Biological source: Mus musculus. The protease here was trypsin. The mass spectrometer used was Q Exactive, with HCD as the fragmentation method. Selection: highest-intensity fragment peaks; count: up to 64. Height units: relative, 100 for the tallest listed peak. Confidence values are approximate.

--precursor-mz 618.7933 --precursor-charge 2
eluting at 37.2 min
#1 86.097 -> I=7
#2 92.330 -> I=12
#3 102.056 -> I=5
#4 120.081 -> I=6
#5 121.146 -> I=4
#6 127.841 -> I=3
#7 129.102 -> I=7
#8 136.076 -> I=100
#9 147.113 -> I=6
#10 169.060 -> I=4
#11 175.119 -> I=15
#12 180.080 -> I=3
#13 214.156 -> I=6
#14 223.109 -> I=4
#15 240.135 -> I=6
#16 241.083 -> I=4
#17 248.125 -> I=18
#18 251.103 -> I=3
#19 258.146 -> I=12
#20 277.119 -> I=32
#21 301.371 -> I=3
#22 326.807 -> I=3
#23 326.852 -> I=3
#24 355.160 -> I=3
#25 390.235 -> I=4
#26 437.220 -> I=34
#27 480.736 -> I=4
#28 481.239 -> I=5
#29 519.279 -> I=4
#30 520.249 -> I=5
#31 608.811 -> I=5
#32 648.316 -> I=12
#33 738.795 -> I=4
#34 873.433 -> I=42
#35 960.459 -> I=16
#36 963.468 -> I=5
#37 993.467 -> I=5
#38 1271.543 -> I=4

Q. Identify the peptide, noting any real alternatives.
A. (+42.01)-AYSPQEEKDK [high]

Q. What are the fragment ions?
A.
  136.076 imm. Y
  873.433 y7
  437.220 y7(2+)
  277.119 b2
  960.459 y8
  258.146 int EK
  648.316 y5
  129.102 y1-H2O
  147.113 y1
  240.135 int EK-H2O
  102.056 imm. E
  481.239 y8(2+) isotope
  223.109 int YS-CO
  480.736 y8(2+)
  390.235 y3
  519.279 y4
  251.103 int YS
  355.160 int PQE